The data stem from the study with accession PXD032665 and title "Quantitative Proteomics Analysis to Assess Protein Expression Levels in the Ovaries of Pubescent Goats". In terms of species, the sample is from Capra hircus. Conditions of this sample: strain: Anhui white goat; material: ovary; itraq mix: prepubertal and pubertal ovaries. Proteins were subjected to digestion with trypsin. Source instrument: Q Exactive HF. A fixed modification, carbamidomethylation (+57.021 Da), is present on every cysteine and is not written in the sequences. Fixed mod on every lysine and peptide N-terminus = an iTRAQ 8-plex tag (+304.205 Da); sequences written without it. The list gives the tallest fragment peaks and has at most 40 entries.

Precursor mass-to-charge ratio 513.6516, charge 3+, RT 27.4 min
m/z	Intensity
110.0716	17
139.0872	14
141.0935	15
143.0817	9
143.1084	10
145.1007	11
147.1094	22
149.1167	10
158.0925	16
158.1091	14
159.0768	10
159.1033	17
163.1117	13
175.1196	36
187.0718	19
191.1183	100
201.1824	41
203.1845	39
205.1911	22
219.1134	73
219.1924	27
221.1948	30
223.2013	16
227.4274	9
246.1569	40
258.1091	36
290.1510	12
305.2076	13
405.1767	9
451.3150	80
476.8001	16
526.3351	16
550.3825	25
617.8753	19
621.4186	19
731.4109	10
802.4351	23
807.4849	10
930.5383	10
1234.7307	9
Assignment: KASGVLEAR
Probability correct: 99%
Lower-ranked matches: none in contention
Modifications: only the fixed ones; Elemental formula: C53[13C]14H119N19[15N]2O19; Calculated mass: 1537.9401 Da; Precursor error: -4.7 ppm; Share of listed intensity explained: 17%; Bonds covered: 6 of 8; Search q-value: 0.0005; Observed mass: 1537.933 Da; Order not shown by the fragments: S3-G4, L6-E7
Explained peaks: 158.0925 y(1)-NH3, 175.1196 y(1), 246.1569 y(2), 476.8001 b(4)^2, 526.3351 b(5)^2, 731.4109 y(7), 802.4351 y(8)